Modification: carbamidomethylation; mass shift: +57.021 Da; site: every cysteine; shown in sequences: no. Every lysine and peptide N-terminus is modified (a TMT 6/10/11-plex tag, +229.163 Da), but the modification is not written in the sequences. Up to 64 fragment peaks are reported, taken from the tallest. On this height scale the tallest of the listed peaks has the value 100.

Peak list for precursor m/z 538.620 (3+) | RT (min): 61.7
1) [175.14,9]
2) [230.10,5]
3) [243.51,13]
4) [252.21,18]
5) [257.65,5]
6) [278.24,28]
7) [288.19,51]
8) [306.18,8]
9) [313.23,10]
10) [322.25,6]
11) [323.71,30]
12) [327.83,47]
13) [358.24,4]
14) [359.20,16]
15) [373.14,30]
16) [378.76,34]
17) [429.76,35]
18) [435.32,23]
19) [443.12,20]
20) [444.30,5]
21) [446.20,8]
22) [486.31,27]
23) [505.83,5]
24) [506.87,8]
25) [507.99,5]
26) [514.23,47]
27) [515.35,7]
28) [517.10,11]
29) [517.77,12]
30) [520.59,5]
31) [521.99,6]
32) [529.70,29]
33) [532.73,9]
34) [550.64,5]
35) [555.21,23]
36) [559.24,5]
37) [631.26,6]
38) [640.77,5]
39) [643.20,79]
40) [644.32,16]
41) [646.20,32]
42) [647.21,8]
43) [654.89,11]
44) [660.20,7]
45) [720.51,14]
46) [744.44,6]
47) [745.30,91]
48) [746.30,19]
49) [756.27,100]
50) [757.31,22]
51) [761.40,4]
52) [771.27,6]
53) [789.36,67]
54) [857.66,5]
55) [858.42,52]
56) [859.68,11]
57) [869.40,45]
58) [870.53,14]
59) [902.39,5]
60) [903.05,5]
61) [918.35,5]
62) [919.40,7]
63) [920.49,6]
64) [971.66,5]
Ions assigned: 175.14: y1 | 306.18: y2 | 443.12: y3 | 514.23: y4 | 257.65: y4++ | 643.20: y5 | 322.25: y5++ | 756.27: y6 | 378.76: y6++ | 869.40: y7 | 435.32: y7++ | 358.24: b1 | 646.20: b3 | 745.30: b4 | 373.14: b4++ | 858.42: b5 | 429.76: b5++ | 550.64: b7++ | 654.89: b9++ | 720.51: b10++ | 313.23: y5-H2O++ | 323.71: y8+++ or b3++ | 486.31: b6++ or b2 | 532.73: prec-H2O+++ | 444.30: y3 isotope | 515.35: y4 isotope | 644.32: y5 isotope | 647.21: b3 isotope | 746.30: b4 isotope | 757.31: y6 isotope | 870.53: y7 isotope
Best hit: QQCVIIEAHMR, very high
Elemental formula: C65[13C]4H117N20[15N]O19S2
Protein match: Neurofilament triplet l (PAPYR_1711, A0ABQ8UR48)
Residues: 1594-1604
Species: Paratrimastix pyriformis
Precursor neutral mass: 1612.838 Da

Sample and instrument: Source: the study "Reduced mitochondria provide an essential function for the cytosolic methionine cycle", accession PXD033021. This one is from Paratrimastix pyriformis. Sample conditions: material: cells; tmt channels: differential centrifugation subcellular fractions (LOPIT). Proteins were cut into peptides with trypsin. How were the spectra acquired? On Orbitrap Fusion, using CID. The fragment scans are low resolution (about ±0.5 m/z).